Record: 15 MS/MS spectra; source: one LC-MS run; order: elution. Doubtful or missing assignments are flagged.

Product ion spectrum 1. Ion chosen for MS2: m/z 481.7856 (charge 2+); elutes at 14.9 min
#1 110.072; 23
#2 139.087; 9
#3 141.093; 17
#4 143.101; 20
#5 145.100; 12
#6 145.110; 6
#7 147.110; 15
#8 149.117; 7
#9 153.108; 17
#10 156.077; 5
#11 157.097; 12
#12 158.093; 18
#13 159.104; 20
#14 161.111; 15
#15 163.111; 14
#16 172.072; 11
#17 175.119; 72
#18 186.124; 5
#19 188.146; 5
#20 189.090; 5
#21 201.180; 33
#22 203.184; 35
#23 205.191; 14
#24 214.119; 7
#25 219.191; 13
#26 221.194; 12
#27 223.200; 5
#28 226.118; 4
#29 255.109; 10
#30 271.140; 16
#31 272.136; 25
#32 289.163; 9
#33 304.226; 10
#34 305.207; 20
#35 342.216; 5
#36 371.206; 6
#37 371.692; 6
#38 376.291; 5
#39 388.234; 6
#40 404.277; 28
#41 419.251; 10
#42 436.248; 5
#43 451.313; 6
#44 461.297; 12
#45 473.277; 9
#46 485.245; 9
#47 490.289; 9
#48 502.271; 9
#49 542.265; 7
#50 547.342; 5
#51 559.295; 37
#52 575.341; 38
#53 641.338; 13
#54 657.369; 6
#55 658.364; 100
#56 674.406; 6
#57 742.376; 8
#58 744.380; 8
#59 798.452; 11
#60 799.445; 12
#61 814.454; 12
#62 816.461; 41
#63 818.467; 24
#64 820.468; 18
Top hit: no reliable match

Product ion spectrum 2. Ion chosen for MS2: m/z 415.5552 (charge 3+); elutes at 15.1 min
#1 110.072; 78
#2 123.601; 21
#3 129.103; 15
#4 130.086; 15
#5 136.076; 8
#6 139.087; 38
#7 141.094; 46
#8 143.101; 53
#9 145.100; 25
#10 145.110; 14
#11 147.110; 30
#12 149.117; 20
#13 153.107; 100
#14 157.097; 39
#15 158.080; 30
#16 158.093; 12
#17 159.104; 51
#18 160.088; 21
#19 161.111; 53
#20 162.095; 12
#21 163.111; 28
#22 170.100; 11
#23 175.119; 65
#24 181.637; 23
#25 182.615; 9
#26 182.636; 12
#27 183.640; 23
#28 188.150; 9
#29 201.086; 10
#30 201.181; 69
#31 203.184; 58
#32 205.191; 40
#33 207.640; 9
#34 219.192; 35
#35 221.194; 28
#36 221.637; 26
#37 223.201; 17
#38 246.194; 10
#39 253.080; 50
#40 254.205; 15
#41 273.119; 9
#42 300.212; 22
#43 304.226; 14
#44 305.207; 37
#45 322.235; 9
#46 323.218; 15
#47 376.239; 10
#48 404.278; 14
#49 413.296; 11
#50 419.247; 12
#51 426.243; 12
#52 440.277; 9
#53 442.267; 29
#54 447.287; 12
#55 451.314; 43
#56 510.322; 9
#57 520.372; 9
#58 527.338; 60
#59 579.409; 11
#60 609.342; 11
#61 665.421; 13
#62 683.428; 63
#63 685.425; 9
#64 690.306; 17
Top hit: unidentified

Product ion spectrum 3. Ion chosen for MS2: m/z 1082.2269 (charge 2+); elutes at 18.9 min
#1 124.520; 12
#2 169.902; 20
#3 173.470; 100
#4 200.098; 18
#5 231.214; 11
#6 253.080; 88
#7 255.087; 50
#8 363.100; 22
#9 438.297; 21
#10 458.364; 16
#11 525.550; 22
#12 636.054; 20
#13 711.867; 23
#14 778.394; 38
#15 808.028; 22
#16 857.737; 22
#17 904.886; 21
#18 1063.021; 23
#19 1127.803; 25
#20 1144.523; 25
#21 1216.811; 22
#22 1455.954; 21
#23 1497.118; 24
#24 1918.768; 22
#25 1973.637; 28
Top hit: none found

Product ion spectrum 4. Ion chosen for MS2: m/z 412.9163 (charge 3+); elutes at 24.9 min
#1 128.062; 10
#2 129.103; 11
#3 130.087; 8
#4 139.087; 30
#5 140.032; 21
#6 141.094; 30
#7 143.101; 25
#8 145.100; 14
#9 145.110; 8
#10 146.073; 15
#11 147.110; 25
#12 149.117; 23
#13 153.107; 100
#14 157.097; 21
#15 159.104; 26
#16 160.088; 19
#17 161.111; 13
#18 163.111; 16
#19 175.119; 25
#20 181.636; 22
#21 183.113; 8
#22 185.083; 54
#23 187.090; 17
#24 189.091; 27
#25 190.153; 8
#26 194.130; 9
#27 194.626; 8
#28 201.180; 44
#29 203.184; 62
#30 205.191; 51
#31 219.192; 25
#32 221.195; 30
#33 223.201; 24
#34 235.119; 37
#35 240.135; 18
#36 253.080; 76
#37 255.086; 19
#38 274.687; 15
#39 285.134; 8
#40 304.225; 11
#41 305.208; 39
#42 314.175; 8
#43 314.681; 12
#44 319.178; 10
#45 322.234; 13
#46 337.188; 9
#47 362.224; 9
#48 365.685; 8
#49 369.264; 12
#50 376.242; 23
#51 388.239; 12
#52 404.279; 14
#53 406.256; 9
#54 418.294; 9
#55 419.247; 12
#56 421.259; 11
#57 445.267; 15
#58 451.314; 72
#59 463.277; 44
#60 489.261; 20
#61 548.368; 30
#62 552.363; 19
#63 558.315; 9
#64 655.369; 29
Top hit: none found

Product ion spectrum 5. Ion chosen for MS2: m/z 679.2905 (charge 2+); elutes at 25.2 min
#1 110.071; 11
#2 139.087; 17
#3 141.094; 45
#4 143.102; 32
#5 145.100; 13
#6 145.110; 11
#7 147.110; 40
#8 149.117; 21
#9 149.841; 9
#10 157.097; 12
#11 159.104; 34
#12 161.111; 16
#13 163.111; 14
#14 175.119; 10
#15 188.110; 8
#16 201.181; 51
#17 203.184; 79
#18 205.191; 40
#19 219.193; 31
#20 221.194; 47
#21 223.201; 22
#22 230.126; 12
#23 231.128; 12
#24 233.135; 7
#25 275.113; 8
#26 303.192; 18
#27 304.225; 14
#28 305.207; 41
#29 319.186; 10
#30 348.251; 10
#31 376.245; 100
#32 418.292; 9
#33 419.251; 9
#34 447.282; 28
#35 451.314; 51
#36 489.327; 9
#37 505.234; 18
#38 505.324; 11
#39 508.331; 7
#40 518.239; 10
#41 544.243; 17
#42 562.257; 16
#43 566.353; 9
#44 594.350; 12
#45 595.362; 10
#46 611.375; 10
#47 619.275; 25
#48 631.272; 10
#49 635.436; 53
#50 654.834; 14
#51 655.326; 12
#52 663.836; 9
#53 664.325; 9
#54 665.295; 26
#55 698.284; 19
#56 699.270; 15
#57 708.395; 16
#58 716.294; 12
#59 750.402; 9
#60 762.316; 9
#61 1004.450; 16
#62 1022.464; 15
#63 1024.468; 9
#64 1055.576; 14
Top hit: no reliable match

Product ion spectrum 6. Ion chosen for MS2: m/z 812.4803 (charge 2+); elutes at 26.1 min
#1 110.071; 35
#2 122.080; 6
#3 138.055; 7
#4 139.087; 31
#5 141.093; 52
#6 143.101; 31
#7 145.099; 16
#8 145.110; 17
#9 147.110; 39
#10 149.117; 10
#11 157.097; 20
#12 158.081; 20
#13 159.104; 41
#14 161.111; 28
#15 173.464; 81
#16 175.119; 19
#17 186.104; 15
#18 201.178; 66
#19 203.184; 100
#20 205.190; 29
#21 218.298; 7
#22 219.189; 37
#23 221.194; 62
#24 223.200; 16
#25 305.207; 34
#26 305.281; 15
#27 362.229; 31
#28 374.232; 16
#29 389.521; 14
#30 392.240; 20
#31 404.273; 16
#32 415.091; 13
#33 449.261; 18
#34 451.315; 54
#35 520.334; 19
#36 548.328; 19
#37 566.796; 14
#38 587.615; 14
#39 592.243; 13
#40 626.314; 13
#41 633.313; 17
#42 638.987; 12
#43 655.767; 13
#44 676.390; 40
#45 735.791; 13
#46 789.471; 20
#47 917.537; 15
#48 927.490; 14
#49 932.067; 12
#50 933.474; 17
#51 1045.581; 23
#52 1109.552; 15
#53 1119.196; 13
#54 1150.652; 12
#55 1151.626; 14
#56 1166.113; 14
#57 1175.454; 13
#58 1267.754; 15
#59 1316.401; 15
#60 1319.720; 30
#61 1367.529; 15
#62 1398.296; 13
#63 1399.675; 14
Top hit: [iTRAQ8plex]-SGVQLQQQK[iTRAQ8plex]
Conf.: high, 95%
Precursor mass error: -6.4 ppm | Explained intensity: 18% | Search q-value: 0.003 | Order not fixed by the main ion series: none
Peak identities: 305.207: intact tag, 392.240: b1, 449.261: b2, 451.315: y1, 520.334: a3, 548.328: b3, 676.390: b4, 789.471: b5, 917.537: b6, 1045.581: b7

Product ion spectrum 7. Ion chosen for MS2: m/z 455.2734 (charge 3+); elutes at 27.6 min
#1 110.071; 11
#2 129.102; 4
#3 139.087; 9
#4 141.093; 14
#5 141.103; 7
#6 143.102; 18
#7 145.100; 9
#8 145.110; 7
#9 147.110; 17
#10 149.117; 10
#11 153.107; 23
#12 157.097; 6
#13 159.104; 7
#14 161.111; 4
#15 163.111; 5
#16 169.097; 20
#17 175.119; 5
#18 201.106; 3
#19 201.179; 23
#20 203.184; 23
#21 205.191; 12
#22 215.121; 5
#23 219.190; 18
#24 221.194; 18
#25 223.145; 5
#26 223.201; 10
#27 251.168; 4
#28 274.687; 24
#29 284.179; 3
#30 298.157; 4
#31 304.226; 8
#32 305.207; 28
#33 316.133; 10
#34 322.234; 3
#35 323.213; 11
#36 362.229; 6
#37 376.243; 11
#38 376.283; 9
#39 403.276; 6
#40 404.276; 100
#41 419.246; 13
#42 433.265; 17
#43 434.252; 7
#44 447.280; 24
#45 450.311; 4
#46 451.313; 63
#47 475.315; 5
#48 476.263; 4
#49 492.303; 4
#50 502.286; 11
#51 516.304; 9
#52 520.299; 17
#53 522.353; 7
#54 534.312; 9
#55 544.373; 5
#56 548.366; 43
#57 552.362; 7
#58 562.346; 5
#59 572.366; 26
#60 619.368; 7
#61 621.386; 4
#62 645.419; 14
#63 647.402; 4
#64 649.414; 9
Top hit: [iTRAQ8plex]-VPAM[Oxidation]PPK[iTRAQ8plex]
Conf.: low, 40%
Peak identities: 274.687: y2^2, 323.213: y3^2, 376.283: a1, 404.276: b1, 451.313: y1, 544.373: a3, 548.366: y2, 572.366: b3, 645.419: y3

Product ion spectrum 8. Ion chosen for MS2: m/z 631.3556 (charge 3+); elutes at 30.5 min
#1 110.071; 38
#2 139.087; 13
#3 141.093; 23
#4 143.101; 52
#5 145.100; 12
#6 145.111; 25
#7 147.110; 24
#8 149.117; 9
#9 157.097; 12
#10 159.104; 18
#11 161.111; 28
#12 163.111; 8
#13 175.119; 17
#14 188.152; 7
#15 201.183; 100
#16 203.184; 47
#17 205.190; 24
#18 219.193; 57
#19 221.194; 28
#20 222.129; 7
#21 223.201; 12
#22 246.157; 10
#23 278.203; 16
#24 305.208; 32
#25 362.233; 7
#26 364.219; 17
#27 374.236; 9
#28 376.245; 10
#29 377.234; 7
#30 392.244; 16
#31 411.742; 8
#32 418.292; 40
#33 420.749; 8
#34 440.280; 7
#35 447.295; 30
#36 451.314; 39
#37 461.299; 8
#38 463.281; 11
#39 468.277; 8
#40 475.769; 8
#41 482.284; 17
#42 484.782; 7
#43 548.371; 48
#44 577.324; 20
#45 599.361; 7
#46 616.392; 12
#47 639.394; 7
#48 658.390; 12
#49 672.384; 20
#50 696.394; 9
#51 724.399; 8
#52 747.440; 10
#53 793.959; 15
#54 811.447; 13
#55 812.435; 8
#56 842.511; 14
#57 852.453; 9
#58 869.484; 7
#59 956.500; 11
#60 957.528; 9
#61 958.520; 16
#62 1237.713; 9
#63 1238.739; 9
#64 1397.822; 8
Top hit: [iTRAQ8plex]-LPTHSQLGDTSK[iTRAQ8plex]
Conf.: moderate, 80%
Peak identities: 110.071: Imm-H, 377.234: b4^2, 411.742: b5-18^2, 418.292: b1, 420.749: b5^2, 451.314: y1, 475.769: b6-18^2, 484.782: b6^2, 616.392: b3, 639.394: y3, 811.447: y5

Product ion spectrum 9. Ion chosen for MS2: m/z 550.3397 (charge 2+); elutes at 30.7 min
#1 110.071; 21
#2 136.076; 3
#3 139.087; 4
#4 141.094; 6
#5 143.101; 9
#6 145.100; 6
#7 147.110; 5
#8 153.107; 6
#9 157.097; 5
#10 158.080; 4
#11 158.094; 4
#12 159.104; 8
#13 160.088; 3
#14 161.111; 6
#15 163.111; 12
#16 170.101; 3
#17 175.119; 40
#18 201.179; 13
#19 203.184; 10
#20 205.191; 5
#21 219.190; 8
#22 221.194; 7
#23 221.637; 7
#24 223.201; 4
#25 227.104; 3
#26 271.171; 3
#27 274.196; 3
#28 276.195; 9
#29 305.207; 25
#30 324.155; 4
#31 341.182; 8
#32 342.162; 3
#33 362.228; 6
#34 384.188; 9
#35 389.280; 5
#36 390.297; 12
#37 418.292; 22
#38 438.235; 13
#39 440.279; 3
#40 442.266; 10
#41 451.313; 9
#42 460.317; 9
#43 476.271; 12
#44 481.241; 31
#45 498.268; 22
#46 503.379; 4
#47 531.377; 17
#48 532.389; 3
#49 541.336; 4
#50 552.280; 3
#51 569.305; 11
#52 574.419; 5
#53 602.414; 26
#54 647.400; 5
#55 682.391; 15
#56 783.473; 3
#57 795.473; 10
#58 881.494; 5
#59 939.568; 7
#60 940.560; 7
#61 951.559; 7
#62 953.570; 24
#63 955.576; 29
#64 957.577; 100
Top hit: no reliable match

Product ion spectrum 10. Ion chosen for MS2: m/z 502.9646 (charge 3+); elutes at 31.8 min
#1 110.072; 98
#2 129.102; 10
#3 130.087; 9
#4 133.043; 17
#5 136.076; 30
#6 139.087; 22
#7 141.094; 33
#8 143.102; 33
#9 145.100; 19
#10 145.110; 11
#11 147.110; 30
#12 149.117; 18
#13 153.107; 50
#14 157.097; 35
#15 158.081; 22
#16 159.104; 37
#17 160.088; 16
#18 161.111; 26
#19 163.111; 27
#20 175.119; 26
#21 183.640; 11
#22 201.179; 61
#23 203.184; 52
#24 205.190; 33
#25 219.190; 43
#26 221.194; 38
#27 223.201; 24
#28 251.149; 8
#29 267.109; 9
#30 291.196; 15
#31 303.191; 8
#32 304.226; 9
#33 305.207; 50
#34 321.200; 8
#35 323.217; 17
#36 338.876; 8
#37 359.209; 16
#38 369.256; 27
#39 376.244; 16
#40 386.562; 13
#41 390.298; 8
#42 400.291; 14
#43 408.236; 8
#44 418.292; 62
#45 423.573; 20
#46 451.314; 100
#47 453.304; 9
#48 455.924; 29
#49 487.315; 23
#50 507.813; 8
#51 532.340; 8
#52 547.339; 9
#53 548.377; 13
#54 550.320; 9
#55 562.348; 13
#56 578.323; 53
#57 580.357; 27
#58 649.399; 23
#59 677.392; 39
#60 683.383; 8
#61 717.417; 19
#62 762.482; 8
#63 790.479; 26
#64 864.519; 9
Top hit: [iTRAQ8plex]-LC[Carbamidomethyl]VLHEK[iTRAQ8plex]
Conf.: high, 85%
Precursor mass error: -8.6 ppm | Explained intensity: 33% | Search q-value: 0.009 | Order not fixed by the main ion series: none
Peak identities: 110.072: Imm-H, 133.043: Imm-C(cam), 359.209: y3^2, 390.298: a1, 418.292: b1, 451.314: y1, 550.320: a2, 562.348: y2-18, 578.323: b2, 580.357: y2, 649.399: a3, 677.392: b3, 717.417: y3, 762.482: a4, 790.479: b4

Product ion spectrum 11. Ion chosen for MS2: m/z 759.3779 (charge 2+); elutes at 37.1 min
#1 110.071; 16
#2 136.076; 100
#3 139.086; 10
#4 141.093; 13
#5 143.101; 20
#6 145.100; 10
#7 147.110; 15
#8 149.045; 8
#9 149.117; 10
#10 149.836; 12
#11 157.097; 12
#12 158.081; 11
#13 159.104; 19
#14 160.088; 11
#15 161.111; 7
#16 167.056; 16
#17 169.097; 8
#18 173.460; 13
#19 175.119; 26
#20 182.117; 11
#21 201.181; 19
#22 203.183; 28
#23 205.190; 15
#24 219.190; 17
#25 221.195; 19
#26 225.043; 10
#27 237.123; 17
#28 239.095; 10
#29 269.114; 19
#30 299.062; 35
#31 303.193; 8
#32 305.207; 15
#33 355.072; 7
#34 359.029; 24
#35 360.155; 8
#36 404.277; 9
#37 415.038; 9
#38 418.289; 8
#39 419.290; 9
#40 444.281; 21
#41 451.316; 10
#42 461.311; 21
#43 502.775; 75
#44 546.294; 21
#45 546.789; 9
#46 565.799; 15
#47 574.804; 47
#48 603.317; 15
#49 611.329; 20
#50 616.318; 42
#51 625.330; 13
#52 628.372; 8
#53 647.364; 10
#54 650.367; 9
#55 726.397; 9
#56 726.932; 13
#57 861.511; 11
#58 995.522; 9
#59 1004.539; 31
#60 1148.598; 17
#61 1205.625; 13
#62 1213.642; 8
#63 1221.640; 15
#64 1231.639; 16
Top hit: no peptide assigned

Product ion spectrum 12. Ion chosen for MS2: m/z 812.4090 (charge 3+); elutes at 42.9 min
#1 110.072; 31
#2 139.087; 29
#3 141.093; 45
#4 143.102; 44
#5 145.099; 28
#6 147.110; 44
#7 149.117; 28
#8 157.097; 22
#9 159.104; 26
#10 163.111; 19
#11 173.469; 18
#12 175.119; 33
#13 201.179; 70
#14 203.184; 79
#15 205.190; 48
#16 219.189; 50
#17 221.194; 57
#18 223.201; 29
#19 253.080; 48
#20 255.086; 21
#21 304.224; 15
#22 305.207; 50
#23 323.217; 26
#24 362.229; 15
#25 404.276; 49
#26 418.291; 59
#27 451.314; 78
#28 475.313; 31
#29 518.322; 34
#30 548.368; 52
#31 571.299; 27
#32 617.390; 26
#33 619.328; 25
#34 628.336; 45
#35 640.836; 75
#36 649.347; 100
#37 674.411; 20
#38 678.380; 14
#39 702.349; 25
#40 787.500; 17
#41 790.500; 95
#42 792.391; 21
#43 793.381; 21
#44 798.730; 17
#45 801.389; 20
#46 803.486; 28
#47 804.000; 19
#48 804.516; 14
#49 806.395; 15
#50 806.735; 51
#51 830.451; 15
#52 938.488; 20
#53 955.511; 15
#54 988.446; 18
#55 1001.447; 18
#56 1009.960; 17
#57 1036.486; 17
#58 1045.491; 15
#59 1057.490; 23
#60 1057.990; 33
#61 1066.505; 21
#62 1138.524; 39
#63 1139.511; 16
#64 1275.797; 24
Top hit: [iTRAQ8plex]-LMEDTEDWRPRPGTGQSR
Conf.: moderate, 65%
Peak identities: 175.119: y1, 418.291: b1, 640.836: y11-17^2, 649.347: y11^2, 678.380: b3, 702.349: y7, 806.395: precursor-18^3, 806.735: precursor-17^3, 938.488: y9-17, 955.511: y9, 1138.524: b7

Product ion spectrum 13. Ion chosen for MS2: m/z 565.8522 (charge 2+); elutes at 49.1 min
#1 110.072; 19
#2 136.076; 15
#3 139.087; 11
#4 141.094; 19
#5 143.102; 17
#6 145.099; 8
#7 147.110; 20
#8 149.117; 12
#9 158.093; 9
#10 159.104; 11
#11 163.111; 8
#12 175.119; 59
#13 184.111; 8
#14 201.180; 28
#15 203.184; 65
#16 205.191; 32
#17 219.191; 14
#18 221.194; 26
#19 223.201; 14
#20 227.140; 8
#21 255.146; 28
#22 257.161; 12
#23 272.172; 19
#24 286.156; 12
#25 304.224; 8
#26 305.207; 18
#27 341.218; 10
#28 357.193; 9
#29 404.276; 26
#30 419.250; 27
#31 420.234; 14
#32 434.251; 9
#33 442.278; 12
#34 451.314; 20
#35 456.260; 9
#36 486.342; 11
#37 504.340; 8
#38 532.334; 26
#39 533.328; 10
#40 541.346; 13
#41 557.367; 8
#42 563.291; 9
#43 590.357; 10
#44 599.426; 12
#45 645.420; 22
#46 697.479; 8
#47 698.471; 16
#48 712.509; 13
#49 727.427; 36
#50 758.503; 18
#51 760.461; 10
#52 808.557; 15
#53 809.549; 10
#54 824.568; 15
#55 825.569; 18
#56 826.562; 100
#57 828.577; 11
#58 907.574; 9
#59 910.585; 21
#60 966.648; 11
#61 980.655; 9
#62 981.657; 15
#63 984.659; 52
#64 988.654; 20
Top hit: [iTRAQ8plex]-VWVAVPR
Conf.: high, 90%
Precursor mass error: -1.4 ppm | Explained intensity: 19% | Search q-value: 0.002 | Order not fixed by the main ion series: none
Peak identities: 158.093: y1-17, 175.119: y1, 255.146: y2-17, 272.172: y2, 404.276: b1, 442.278: y4, 541.346: y5, 590.357: b2, 727.427: y6, 760.461: b4

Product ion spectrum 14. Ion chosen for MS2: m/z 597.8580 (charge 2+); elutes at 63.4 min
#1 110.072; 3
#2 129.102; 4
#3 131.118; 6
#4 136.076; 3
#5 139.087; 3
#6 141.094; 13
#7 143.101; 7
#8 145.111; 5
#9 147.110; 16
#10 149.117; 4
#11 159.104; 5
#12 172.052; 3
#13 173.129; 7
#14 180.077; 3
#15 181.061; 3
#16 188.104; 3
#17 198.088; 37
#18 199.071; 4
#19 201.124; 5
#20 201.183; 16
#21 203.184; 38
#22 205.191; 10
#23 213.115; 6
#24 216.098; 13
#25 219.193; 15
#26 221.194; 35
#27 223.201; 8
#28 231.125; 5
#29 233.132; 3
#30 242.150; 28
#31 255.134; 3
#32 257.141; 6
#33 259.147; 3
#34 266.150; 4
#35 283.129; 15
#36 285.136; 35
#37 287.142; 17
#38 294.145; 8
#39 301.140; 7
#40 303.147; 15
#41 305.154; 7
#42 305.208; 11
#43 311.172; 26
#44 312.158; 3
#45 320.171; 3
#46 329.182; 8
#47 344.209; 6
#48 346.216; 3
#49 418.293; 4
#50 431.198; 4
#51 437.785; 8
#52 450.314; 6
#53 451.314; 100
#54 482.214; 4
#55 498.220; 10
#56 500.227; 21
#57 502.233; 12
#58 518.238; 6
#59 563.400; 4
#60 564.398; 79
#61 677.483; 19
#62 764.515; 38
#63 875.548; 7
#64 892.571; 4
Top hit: [Acetyl]-M[Oxidation]LQSLIK[iTRAQ8plex]
Conf.: moderate, 65%
Peak identities: 311.172: int(LQS-18), 329.182: int(LQS), 431.198: b3, 437.785: y5-18^2, 451.314: y1, 564.398: y2, 677.483: y3, 764.515: y4, 875.548: y5-17, 892.571: y5

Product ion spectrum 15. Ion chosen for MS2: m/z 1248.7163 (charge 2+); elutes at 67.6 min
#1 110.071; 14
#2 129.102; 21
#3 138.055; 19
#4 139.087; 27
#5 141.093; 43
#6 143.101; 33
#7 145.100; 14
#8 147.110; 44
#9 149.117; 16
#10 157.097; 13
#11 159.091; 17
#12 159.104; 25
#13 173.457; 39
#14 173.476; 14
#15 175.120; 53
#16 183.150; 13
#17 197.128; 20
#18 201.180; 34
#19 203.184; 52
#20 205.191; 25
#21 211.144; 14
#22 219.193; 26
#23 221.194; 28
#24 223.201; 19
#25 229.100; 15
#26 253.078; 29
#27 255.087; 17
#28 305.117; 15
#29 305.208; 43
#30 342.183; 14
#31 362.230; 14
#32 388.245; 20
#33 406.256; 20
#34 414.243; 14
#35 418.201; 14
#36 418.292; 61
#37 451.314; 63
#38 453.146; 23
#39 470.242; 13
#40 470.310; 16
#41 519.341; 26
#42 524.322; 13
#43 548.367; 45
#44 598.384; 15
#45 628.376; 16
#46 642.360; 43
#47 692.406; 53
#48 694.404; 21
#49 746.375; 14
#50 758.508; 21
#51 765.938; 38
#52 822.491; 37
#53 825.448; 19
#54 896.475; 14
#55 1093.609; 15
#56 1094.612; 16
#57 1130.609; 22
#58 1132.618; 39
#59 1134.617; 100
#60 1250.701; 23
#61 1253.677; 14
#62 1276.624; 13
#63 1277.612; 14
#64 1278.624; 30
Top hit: [iTRAQ8plex]-LFEMVLGSPPYTVPLPK[iTRAQ8plex]
Conf.: moderate, 75%
Peak identities: 418.292: b1, 451.314: y1, 548.367: y2, 694.404: b3, 758.508: y4, 825.448: b4, 1094.612: b7

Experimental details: The material is from Sus scrofa domesticus. Conditions of this sample: run type: fraction series; strain: Duroc x Landrace x Large White crossbred; material: longissimus dorsi skeletal muscle; multiplexed diets: control (1.31% lysine), lysine deficiency (0.83% lysine), lysine rescue, pooled reference; fraction: 14. Peptides were generated by digestion with trypsin. Tandem mass spectra were obtained on Orbitrap Fusion by means of HCD fragmentation.